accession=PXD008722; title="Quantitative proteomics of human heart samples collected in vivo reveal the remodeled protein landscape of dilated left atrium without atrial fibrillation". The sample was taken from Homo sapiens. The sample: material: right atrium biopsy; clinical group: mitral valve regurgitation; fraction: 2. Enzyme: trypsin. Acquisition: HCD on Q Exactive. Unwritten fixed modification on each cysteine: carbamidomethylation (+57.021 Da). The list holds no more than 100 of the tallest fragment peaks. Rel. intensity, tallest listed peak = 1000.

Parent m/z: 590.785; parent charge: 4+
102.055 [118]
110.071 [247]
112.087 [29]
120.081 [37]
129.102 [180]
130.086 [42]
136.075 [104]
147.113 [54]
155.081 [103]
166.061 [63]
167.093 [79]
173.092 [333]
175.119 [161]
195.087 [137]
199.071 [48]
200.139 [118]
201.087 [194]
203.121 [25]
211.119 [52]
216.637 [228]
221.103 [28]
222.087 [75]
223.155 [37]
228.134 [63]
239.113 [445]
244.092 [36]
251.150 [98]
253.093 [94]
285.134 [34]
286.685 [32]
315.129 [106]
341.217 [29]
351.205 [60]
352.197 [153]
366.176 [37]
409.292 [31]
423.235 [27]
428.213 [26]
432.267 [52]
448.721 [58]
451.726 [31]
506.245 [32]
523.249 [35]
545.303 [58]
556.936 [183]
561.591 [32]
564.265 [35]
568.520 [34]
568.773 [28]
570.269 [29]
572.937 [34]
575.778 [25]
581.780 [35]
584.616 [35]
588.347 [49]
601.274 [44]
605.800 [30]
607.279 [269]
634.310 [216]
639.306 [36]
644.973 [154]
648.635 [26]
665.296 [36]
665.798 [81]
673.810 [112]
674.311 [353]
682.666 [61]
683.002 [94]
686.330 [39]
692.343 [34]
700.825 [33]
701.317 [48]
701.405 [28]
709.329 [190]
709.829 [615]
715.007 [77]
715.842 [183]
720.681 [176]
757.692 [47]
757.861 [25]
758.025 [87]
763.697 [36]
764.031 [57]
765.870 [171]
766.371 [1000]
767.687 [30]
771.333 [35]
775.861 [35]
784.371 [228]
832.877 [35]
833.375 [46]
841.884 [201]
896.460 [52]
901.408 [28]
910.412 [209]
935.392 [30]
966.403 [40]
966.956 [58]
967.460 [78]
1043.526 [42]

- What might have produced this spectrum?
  {"AENLLHDHYGGKEYWDTRR": 0.99}

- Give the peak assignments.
  102.06 immonium E
110.07 immonium H
112.09 immonium R-NH3
136.08 immonium Y
173.09 a2
175.12 y1
201.09 b2
216.64 y3^2
315.13 b3
341.22 NLL internal
366.18 LHD internal
428.21 b4
432.27 y3
448.72 y6^2
523.25 y12^3
561.59 y13^3
568.77 y8-NH3^2
605.80 y9^2
607.28 y14^3
634.31 y10^2
644.97 y15^3
682.67 y16^3
683.00 y16^3 iso1
715.84 y11^2
720.68 y17^3
763.70 y18^3
764.03 y18^3 iso1
775.86 y12-NH3^2
784.37 y12^2
832.88 y13-H2O^2
833.38 y13-NH3^2
841.88 y13^2
901.41 y14-H2O^2
910.41 y14^2
966.96 y15^2
967.46 y15^2 iso1